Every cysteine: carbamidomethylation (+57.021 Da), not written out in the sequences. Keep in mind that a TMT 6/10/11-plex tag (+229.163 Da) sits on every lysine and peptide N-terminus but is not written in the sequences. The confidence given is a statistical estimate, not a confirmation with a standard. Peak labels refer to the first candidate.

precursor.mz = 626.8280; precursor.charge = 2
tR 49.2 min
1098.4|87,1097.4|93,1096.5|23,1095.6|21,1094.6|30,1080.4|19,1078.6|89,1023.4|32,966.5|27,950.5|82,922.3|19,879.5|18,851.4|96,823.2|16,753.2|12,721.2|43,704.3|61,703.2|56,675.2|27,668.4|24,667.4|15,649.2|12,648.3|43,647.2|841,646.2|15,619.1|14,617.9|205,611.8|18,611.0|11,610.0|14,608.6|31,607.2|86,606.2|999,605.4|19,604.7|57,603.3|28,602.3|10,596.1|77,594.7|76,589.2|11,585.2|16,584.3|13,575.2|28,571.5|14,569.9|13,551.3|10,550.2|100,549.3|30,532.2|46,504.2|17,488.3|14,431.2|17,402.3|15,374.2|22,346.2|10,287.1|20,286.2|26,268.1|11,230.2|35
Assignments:
549.3	y4
606.2	y5 +G
721.2	y6 +N(deam)
966.5	y9 +SGT
374.2	b2 +GS
647.2	b5 +GTN(deam)
851.4	b7 +GF
950.5	b8 +V
1078.6	b9 +Q
286.2	y2-NH3
703.2	y6-H2O
617.9	p-H2O^2
607.2	y5 13C
648.3	b5 13C
Assignment: GSGTN(deam)GFVQR
Probability correct: 0.98
Not ruled out: none
Modified residues: deamidation on N5 | Monoisotopic mass: 1251.6411 Da | Precursor mass error: +0.3 ppm | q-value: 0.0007 | Protein: Serine/arginine repetitive matrix protein 2 (PAPYR_6153, A0ABQ8UJS0) | Protein positions: 13-22 | Residues whose order the peaks leave open: G3-T4

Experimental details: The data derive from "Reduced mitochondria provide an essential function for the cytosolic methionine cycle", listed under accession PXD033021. The sample was taken from Paratrimastix pyriformis. Recorded for this sample: material: cells; tmt channels: differential centrifugation subcellular fractions (LOPIT). Enzymatic digestion was performed using trypsin. Mass spectrometer Orbitrap Fusion, fragmentation CID. MS2 resolution: low (0.5 m/z tolerance).